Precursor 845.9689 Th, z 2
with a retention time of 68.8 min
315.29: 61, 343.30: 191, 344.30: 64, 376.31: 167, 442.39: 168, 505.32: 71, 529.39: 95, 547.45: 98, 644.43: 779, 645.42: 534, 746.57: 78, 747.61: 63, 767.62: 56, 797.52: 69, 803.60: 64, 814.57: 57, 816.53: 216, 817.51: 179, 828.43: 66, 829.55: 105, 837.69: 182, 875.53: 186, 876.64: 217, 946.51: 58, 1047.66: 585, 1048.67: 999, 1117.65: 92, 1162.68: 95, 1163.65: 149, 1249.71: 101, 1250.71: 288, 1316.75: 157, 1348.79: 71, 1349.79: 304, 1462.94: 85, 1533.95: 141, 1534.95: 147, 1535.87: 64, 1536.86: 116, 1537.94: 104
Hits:
1. [TMT6plex]-IVSN[Deamidated]GDEQLEK[TMT6plex] (99%)
Modified residues: a TMT 6/10/11-plex tag on the N-terminus, deamidation on N4 and a TMT 6/10/11-plex tag on K11
Bonds covered: 8 of 10
Species: Homo sapiens
Explained peaks: 315.29: a1 | 343.30: b1 | 376.31: y1 | 442.39: b2 | 505.32: y2 | 529.39: b3 | 644.43: b4 | 746.57: y4 | 816.53: b6 | 875.53: y5 | 1047.66: y7 | 1162.68: y8 | 1249.71: y9 | 1348.79: y10

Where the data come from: The sample was prepared from Homo sapiens. Experimental condition: run type: fraction series; strain: Jurkat; material: cells; health: T-cell acute lymphoblastic leukemia cell line; time: 4 hours; tmt channels: vehicle (DMSO) x3, ALV1 1 µM, ALV2 1 µM; fraction: 18. Peptides were generated by digestion with trypsin. Fragmentation was carried out by CID, with Orbitrap Fusion Lumos as the instrument. Fragment masses are of low resolution, good to about 0.5 m/z.